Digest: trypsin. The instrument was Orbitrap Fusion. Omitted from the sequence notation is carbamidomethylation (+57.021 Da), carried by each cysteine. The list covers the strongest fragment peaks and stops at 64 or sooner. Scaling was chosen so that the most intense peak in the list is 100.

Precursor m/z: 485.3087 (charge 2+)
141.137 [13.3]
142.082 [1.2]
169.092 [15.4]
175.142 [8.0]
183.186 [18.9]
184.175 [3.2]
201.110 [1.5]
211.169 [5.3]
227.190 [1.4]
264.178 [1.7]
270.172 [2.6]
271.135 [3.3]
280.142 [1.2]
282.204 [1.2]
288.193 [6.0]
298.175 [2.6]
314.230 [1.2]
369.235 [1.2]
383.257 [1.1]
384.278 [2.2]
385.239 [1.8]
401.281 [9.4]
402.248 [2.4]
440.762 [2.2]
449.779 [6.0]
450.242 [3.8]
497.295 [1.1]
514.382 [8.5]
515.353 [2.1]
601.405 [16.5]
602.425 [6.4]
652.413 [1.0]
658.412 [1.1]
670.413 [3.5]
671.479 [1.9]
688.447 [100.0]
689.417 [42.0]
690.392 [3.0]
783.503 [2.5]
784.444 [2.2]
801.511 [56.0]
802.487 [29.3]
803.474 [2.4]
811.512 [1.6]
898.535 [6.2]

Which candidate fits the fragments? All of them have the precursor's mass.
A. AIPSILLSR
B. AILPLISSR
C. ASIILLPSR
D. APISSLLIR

The answer is APISSLLIR, option D.

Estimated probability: 0.99
Fragment annotation:
m/z 169.092: b2
m/z 264.178: b3-H2O
m/z 288.193: y2
m/z 298.175: int. PIS
m/z 401.281: y3
m/z 440.762: y8-H2O(2+)
m/z 449.779: y8(2+)
m/z 514.382: y4
m/z 601.405: y5
m/z 670.413: y6-H2O
m/z 688.447: y6
m/z 783.503: y7-H2O
m/z 801.511: y7
m/z 898.535: y8